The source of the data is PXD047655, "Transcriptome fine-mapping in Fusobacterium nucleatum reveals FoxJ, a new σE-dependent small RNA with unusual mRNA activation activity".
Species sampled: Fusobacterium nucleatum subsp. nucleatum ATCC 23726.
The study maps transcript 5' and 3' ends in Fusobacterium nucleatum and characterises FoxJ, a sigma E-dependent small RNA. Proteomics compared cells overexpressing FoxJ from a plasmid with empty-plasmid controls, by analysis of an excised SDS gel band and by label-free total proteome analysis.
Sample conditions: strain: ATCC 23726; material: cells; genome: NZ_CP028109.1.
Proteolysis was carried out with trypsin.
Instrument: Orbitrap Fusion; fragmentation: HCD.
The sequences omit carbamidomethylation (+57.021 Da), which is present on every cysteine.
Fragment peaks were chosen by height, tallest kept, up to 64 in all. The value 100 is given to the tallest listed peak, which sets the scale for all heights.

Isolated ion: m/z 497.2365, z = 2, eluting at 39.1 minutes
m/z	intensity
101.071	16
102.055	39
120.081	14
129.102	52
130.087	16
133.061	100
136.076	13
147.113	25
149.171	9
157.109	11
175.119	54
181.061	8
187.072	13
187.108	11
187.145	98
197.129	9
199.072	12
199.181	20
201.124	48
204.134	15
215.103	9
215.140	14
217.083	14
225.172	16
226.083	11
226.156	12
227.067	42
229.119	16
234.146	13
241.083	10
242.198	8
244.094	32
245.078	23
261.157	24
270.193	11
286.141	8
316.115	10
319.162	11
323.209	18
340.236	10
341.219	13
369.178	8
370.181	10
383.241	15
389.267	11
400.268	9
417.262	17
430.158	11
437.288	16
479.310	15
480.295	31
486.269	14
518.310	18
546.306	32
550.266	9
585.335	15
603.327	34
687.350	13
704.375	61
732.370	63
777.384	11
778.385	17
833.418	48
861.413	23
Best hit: RIFEGEEN
Probability correct: 99%
Alternative assignments: none found
Formula: C42H64N12O16; Error: +2.1 ppm; Intensity explained: 39%; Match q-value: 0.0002; Source protein: Putative alanine racemase (HMPREF0397_1525, D5RE90); Location: 352-359; Residues the ladder does not order: R1-I2
Ion assignments:
E immonium: 102.055
F immonium: 120.081
y1: 133.061
a2: 242.198
y2-H2O: 244.094
y2-NH3: 245.078
b2: 270.193
internal-EGE: 316.115
a3: 389.267
b3: 417.262
y4-H2O: 430.158
a4: 518.310
b4: 546.306
b5: 603.327
a6: 704.375
b6: 732.370
a7: 833.418
b7: 861.413